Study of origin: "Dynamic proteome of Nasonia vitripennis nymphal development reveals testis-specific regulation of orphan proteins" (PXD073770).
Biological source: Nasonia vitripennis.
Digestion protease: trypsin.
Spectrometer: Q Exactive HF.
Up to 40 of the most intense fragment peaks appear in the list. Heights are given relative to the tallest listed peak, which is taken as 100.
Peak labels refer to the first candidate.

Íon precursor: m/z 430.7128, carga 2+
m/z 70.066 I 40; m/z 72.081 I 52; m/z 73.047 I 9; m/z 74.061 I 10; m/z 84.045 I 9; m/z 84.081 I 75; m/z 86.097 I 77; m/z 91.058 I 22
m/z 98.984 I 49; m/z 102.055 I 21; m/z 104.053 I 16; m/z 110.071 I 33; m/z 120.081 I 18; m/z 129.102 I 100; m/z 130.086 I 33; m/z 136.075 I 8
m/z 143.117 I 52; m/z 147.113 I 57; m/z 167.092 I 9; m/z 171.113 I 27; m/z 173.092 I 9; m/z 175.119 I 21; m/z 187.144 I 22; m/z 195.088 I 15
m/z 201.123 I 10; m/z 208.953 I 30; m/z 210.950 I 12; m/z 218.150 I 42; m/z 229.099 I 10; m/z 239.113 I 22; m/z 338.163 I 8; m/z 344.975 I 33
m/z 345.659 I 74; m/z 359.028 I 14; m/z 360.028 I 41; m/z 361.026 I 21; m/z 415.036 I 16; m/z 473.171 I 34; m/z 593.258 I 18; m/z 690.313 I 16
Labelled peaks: y1 147.113 | y2 218.150 | y5 593.258 | y6 690.313 | y6^2+ 345.659 | b2 171.113 | y1-18 129.102 | y1-17 130.086 | y2-17 201.123 | a2 143.117 | internal-PMED 473.171 | immonium P 70.066 | immonium V 72.081 | immonium E-18 84.045 | immonium K-17 84.081 | immonium E 102.055 | immonium M 104.053
Top hit: VAPMEDAK
Probability: 0.99
Close rivals: none in contention
Modified residues: none
Molecular formula: C36H61N9O13S
Calculated mass: 859.4110 Da
Backbone bonds with an ion: 4 of 7
Protein match: NADP-dependent oxidoreductase domain-containing protein (A0A7M7GH43)
Position in protein: 294-301
Protein's organism: Nasonia vitripennis